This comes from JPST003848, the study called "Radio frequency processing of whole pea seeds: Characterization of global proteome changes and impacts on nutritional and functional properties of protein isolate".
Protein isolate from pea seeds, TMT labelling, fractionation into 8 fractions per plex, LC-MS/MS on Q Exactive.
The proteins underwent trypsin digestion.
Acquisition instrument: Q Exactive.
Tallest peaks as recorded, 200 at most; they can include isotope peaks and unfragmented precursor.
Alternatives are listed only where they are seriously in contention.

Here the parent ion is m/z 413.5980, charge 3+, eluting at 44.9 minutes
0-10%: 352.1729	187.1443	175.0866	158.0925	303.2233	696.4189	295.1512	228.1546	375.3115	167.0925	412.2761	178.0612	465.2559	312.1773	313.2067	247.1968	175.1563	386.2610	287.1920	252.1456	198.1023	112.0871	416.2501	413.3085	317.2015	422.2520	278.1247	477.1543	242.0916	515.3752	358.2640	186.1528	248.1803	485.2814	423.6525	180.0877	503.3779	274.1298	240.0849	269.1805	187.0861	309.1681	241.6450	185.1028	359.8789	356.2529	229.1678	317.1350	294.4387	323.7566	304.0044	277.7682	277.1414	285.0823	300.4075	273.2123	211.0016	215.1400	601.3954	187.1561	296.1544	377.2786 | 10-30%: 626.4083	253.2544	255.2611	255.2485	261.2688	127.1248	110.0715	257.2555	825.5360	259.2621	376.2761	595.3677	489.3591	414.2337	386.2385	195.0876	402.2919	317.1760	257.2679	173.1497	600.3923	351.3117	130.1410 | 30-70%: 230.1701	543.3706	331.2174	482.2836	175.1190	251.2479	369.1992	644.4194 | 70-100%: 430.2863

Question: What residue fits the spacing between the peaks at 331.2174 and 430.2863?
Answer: The two peaks differ by 99.0689; this matches valine (V), residue mass 99.0684.

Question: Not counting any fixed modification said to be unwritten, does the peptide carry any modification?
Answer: Yes, it bears a TMT 6/10/11-plex tag on the N-terminus.

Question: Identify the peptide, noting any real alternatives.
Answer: (+229.16)-TVITILGHR [confident, 99%]

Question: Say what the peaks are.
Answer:
110.0715: H immonium
112.0871: R-NH3 immonium
127.1248: tag reporter
130.1410: tag reporter
158.0925: y1-NH3
167.0925: int(GH-CO)
175.1190: y1
185.1028: y3 2+
187.1443: int(IT-CO)
195.0876: int(GH)
215.1400: int(IT)
230.1701: tag ion
241.6450: y4 2+
295.1512: y2-NH3
296.1544: y2-NH3 isotope
303.2233: a1
312.1773: y2
331.2174: b1
352.1729: y3-NH3
369.1992: y3
402.2919: a2
430.2863: b2
465.2559: y4-NH3
482.2836: y4
515.3752: a3
543.3706: b3
595.3677: y5
626.4083: b4-H2O
644.4194: b4
696.4189: y6